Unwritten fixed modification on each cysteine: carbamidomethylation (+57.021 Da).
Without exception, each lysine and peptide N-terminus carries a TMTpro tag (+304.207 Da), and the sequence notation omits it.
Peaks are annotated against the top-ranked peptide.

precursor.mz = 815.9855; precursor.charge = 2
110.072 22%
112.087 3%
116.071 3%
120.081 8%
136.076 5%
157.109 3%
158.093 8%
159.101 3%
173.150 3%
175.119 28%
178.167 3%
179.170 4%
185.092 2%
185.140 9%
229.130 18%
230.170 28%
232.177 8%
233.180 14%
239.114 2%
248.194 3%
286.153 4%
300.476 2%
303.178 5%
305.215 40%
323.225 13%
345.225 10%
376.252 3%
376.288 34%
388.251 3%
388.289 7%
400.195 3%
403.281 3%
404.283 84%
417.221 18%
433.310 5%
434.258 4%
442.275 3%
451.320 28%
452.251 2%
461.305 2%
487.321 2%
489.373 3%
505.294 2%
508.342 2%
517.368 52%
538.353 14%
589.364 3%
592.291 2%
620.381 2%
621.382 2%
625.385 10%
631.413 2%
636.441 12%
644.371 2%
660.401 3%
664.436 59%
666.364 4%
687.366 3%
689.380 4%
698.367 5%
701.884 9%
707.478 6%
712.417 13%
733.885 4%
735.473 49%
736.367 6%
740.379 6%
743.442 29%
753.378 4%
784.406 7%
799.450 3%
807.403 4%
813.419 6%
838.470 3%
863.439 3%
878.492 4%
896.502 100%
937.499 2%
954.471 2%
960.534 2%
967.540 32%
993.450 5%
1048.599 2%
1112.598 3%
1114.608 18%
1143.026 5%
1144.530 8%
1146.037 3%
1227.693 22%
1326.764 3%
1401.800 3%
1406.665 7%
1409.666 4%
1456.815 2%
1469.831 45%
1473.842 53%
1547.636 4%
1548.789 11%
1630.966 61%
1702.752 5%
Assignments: {"y1 +K": 451.320, "y2 +S": 538.353, "y3 +S": 625.385, "y4 +S": 712.417, "y5 +S": 799.450, "y6 +P": 896.502, "y7 +A": 967.540, "y8 +F": 1114.608, "y9 +L": 1227.693, "b1 +V": 404.283, "b2 +L": 517.368, "b3 +F": 664.436, "b4 +A": 735.473, "y1-H2O": 433.310, "y6-H2O": 878.492, "a1": 376.288, "a2": 489.373, "a3": 636.441, "a4": 707.478, "precursor": 1630.966, "PS internal": 185.092, "Imm-F": 120.081, "whole tag": 305.215}
Hits:
  VLFAPSSSSK | almost certain
Mods: only the fixed ones
Chemical formula: C62[13C]14H125N13[15N]4O21
Precursor error: -1.4 ppm
Protein match: Epidermal growth factor receptor substrate 15-like 1 isoform X1 (EPS15L1, A0A9F2R667)
Organism: Python bivittatus
Measured neutral mass: 1629.956 Da
Order taken from the database: none

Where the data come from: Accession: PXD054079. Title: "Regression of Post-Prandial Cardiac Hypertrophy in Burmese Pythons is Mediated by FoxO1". Species sampled: Python bivittatus. Sample conditions: material: heart ventricle tissue; mixed: pooled feeding timepoints (TMT multiplex). Protease for the digest: trypsin. Spectra were acquired on Q Exactive HF-X. Fragments with a clear isotope pattern were recalculated as singly charged ions.